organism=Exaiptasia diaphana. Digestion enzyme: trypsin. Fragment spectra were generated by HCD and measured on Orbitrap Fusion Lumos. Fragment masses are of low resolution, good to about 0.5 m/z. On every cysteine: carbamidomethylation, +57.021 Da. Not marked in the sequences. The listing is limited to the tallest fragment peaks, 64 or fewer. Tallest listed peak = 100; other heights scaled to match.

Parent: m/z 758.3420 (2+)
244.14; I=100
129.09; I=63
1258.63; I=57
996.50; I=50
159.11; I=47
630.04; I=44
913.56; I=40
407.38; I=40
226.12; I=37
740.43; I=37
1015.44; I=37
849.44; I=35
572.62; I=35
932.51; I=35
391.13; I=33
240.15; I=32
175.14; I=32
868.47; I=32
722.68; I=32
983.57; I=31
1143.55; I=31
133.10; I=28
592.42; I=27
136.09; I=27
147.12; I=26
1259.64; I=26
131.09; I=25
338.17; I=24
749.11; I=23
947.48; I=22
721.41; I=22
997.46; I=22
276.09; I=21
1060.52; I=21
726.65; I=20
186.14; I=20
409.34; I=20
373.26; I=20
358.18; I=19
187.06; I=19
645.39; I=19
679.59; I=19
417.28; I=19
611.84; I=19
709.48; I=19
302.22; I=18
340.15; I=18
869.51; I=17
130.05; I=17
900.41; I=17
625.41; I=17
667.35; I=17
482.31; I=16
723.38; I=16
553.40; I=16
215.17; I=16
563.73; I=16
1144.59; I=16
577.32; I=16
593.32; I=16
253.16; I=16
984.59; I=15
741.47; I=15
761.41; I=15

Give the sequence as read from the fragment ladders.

In neutral form, the 2+ precursor at m/z 758.3420 has a mass of 1514.669 Da.

Reading from the C-terminal end, the y series starts at water plus a proton (19.018):
y1 147.12: +128.10 = K/Q
y2 244.14: +97.02 = P
y3 407.38: +163.24 = Y
y5 592.42: +185.04 = tentatively A + N, or G + K/Q, order unknown
y6 721.41: +128.99 = E
y7 868.47: +147.06 = F
y8 983.57: +115.10 = D
y9 1143.55: +159.98 = C(+57.02)
y10 1258.63: +115.08 = D
Step from the last y ion to MH+: 257.05 = tentatively A + W, or C(+57.02) + P, or E + K/Q, or R + T, order unknown

The b-ion series, read from the N-terminus, with a start of 1.007 (one proton):
b2 159.11: +158.10 = tentatively A + S, or G + T, order unknown
b4 373.26: +214.15 = tentatively D + V, or L/I + T, order unknown

The complement of y 1258.63 lies 98.94 from b 159.11: V

Result: (158.10 Da)VDCDFE(185.04 Da)YP(K/Q), incomplete where a mass is shown.

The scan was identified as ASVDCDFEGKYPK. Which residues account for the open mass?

158.10 Da is AS, whose residues add up to 158.069.
185.04 Da is GK, whose residues add up to 185.116.
Whole peptide: calculated 1514.671 Da, measured 1514.669.

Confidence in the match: 99%
Peak labels: {"y1-H2O": 129.09, "a2": 131.09, "imm Y": 136.09, "y1": 147.12, "b2": 159.11, "y2-H2O": 226.12, "b3-H2O": 240.15, "y2": 244.14, "b4": 373.26, "y3": 407.38, "y9²⁺": 572.62, "y5": 592.42, "y10²⁺": 630.04, "y11²⁺": 679.59, "y6": 721.41, "y7": 868.47, "y7 iso1": 869.51, "y8": 983.57, "y8 iso1": 984.59, "y9": 1143.55, "y9 iso1": 1144.59, "y10": 1258.63, "y10 iso1": 1259.64}